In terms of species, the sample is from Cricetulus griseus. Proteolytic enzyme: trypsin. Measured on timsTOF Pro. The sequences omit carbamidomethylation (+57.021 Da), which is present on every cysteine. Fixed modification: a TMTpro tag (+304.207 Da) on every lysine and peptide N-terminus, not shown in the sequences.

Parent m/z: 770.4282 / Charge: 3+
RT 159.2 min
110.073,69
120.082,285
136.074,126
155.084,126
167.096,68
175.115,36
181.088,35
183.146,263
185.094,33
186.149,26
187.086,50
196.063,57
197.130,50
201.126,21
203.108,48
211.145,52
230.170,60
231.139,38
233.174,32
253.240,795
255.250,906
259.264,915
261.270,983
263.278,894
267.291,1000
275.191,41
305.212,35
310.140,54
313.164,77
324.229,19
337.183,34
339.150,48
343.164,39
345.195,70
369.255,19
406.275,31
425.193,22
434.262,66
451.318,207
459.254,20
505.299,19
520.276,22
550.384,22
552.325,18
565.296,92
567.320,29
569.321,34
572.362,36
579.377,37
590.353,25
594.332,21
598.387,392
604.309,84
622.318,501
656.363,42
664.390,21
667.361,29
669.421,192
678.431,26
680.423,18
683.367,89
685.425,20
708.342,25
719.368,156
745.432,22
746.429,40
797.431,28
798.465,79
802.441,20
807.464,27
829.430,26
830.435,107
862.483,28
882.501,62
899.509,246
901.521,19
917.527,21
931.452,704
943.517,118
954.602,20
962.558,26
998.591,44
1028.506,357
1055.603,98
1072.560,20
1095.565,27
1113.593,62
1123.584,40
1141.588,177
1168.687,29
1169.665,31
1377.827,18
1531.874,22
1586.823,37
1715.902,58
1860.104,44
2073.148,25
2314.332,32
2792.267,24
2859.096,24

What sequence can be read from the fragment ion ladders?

With a charge of 3+, the precursor at m/z 770.4282 amounts to 2308.263 Da as a neutral molecule.

Beginning at water plus a proton (19.018), read the y ions from the C-terminus:
y1 451.318: +432.300 = K(+304.21)
y2 598.387: +147.069 = F
y3 669.421: +71.034 = A
y4 798.465: +129.044 = E
y5 899.509: +101.044 = T
y6 998.591: +99.082 = V
y7 1055.603: +57.012 = G
y8 1168.687: +113.084 = L/I
Going from the last y ion to the whole peptide (MH+): 1140.58 = a gap that this step does not resolve

The b-ion series, read from the N-terminus, with a start of 1.007 (one proton):
b1 434.262: +433.255 = E with the terminal +304.21
b2 565.296: +131.034 = M
b3 622.318: +57.022 = G
b4 719.368: +97.050 = P
b6 931.452: +212.084 = tentatively D + P, order unknown
b7 1028.506: +97.054 = P
b8 1141.588: +113.082 = L/I

Sequence with mass gaps: EMGP(212.084 Da)PLLGVTEAFK. L is written for L/I.

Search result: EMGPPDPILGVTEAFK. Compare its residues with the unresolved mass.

212.084: PD, 212.080 by calculation
Calculated mass 2308.263 Da; observed 2308.263 Da.

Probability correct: 99%
Peak annotations:
- 120.082: immonium F
- 305.212: whole tag
- 310.140: int PPD
- 324.229: int PIL
- 434.262: b1+
- 451.318: y1+
- 520.276: int PPDPI
- 565.296: b2+
- 598.387: y2+
- 604.309: b3-H2O+
- 622.318: b3+
- 669.421: y3+
- 719.368: b4+
- 798.465: y4+
- 899.509: y5+
- 931.452: b6+
- 998.591: y6+
- 1028.506: b7+
- 1055.603: y7+
- 1113.593: a8+
- 1123.584: b8-H2O+
- 1141.588: b8+
- 1168.687: y8+